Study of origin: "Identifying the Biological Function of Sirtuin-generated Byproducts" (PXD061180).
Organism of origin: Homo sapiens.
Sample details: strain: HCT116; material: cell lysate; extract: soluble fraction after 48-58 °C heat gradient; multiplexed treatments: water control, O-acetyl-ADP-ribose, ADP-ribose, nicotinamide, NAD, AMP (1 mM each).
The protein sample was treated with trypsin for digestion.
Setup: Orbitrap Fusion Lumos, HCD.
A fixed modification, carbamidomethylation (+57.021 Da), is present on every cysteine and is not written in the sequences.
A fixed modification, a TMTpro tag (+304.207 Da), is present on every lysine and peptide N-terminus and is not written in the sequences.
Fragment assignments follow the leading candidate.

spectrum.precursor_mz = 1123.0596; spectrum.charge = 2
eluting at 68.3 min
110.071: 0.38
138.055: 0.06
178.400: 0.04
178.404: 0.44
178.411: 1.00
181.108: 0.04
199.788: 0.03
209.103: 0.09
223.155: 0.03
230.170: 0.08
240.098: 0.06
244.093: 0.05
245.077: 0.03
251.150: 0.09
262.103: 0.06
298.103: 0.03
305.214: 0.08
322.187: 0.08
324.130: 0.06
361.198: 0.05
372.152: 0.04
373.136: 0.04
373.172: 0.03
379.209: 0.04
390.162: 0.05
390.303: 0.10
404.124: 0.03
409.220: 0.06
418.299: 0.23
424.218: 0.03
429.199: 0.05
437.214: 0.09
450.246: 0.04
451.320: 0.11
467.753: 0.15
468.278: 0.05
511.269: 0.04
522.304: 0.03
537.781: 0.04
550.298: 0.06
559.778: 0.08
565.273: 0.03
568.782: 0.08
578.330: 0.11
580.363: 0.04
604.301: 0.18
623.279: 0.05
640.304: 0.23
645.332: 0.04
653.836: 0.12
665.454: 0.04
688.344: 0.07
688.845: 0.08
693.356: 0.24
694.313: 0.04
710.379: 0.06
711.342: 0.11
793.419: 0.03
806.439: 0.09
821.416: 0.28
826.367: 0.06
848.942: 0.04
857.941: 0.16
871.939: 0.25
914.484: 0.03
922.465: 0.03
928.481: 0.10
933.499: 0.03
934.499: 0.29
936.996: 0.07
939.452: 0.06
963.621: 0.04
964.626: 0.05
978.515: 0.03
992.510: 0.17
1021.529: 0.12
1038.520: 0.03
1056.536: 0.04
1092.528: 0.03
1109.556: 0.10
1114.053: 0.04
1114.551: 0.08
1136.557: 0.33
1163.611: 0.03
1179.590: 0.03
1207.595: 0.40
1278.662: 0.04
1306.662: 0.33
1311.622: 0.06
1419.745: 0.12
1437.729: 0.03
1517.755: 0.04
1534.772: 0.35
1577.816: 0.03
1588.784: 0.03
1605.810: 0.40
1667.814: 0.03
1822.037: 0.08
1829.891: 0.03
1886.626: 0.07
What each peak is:
- y2 +QD, 262.103
- y3 +Q, 390.162
- y5 +HL, 640.304
- y6 +A, 711.342
- y7 +D, 826.367
- y8 +L, 939.452
- y9 +V, 1038.520
- y10 +A, 1109.556
- y12 +SD, 1311.622
- b1 +I, 418.299
- b2 +C, 578.330
- b3 +D, 693.356
- b4 +Q, 821.416
- b5 +I, 934.499
- b6 +S, 1021.529
- b7 +D, 1136.557
- b8 +A, 1207.595
- b9 +V, 1306.662
- b10 +L, 1419.745
- b11 +D, 1534.772
- b12 +A, 1605.810
- b13++ +H, 871.939
- b14++ +L, 928.481
- b15++ +Q, 992.510
- b16++ +Q, 1056.536
- y2-H2O, 244.093
- y2-NH3, 245.077
- y3-H2O, 372.152
- y3-NH3, 373.136
- y5-NH3, 623.279
- y6-NH3, 694.313
- y10-NH3, 1092.528
- b11-NH3, 1517.755
- b12-NH3, 1588.784
- a1, 390.303
- a4, 793.419
- a9, 1278.662
- a12, 1577.816
- precursor-H2O++, 1114.053
- precursor-NH3++, 1114.551
- internal-AH-CO, 181.108
- internal-AH, 209.103
- internal-HL-CO, 223.155
- internal-HL, 251.150
- internal-AHL, 322.187
- internal-DAH, 324.130
- internal-SDAV, 373.172
- internal-HLQ, 379.209
- internal-CDQ, 404.124
- internal-LDAH, 437.214
- internal-AHLQ, 450.246
- Imm-H, 110.071
- tag ion, 305.214
Best candidate: ICDQISDAVLDAHLQQD, almost certain, 99%
Formula: C88[13C]7H154N24[15N]2O34S
Mass error: +1.3 ppm
Intensity explained: 61%
Backbone bonds with an ion: 16 of 16
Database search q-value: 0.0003
Measured neutral mass: 2244.105 Da
Residues the ladder does not order: none